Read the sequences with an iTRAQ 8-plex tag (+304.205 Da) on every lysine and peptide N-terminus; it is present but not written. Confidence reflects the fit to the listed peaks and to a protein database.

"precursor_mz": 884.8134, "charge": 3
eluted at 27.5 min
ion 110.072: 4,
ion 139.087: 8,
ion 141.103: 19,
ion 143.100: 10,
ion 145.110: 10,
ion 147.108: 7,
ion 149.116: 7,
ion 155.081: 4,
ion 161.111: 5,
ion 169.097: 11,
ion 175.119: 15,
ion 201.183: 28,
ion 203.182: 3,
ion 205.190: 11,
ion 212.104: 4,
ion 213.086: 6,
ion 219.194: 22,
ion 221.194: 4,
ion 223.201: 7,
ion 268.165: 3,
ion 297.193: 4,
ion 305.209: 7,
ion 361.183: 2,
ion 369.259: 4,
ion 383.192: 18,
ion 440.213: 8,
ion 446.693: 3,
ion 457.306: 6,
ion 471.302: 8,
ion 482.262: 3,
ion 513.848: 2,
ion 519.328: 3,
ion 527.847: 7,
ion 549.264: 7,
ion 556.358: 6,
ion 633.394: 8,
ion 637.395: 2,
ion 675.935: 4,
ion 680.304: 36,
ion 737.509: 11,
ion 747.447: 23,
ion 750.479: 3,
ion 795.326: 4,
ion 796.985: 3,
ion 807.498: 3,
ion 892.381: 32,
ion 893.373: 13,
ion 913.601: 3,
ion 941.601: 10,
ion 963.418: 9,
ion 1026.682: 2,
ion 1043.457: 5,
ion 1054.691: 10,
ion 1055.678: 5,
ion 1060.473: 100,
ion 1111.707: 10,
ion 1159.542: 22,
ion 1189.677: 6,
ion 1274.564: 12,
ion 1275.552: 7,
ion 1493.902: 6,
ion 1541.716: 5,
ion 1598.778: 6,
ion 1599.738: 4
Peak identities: 175.119 = y1, 361.183 = y3, 549.264 = y5, 680.304 = y6, 795.326 = y7, 892.381 = y8, 446.693 = y8++, 963.418 = y9, 1060.473 = y10, 1159.542 = y11, 1274.564 = y12, 1541.716 = y15, 737.509 = b1, 369.259 = b1++, 941.601 = b3, 471.302 = b3++, 1054.691 = b4, 527.847 = b4++, 1111.707 = b5, 556.358 = b5++, 633.394 = b7++, 1493.902 = b9, 747.447 = b9++, 796.985 = b10++, 1043.457 = y10-NH3, 519.328 = b4-NH3++, 913.601 = a3, 141.103 = PA-CO internal, 155.081 = GP internal, 169.097 = PA internal, 212.104 = GPG internal, 213.086 = PD internal, 268.165 = IGP internal, 383.192 = PGID internal, 482.262 = PGIDV internal
What it could be:
- KGFIGPGIDVPAPDMSTGER (prob. 99%)
Modified residues: only the fixed ones; Error: -0.7 ppm; Matched intensity: 67%; Backbone bonds with an ion: 15 of 19; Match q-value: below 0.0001; Precursor neutral mass: 2651.418 Da; Order taken from the database: G2-F3, P6-G7, S16-T17, G18-E19

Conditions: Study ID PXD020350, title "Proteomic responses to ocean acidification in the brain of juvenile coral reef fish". Organism of origin: Acanthochromis polyacanthus. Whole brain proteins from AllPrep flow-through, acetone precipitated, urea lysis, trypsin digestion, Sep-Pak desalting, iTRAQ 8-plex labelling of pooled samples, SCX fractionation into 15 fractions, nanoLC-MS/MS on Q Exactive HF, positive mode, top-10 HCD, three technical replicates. Sample conditions: material: whole brain; time: juvenile, 5 weeks old; extract: protein, tryptic peptides, SCX fractionated; mixed channels: control and elevated CO2 (short-term, long-term, inter-generational) for sensitive and tolerant parental phenotypes. Cleaved with trypsin. Instrument: Q Exactive HF.